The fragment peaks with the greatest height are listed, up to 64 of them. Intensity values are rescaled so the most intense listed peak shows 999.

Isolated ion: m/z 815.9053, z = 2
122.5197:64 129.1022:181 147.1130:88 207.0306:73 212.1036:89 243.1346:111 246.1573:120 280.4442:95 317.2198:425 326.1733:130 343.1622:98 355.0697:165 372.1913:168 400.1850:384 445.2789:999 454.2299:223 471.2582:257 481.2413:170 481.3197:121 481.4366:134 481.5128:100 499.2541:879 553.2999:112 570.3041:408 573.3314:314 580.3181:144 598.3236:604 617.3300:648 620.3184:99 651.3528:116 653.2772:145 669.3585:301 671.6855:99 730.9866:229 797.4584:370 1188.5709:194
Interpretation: GKADAGPSGQGDSVSIGK [tentative, 60%]
Identified fragments: 317.22 [y3]; 573.33 [y6-NH3]; 1188.57 [y13]; 129.10 [y1-H2O]; 372.19 [b4]; 147.11 [y1]

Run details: The sample material stems from Homo sapiens. Conditions of this sample: material: immortalized podocytes, streptavidin pulldown; treatment: BioID bait Rac1; genotype: nucleotide-free mutant. Proteins were subjected to digestion with trypsin. The instrument in this experiment was Orbitrap Fusion.